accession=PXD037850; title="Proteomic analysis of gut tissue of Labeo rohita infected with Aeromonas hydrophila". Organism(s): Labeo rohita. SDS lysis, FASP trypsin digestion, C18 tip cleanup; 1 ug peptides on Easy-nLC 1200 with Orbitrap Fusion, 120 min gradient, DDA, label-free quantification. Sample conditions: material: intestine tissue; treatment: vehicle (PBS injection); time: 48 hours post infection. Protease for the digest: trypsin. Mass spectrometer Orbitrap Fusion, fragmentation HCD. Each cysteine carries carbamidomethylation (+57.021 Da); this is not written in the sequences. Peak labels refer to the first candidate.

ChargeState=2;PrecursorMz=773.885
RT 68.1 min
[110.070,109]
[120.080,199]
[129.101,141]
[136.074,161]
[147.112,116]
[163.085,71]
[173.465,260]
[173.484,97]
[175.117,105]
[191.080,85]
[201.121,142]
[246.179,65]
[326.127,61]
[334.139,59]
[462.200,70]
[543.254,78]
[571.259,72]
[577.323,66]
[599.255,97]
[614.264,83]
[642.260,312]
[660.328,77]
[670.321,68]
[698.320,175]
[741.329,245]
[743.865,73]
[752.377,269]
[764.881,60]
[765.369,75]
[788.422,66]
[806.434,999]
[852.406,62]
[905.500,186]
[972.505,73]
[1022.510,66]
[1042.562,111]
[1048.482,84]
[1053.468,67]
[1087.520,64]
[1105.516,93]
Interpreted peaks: 110.070 imm(H), 120.080 imm(F), 129.101 y1-H2O, 147.112 y1, 163.085 a1, 191.080 b1, 201.121 int TV, 246.179 y2, 614.264 a5, 642.260 b5, 741.329 b6, 764.881 prec-H2O^2, 765.369 prec-NH3^2, 788.422 y8-H2O, 806.434 y8, 905.500 y9, 1042.562 y10, 1053.468 b10
Sequences that fit:
1. [Carbamyl]-FADQHVPGSAFTVK, more likely than not
Observed mass: 1545.755 Da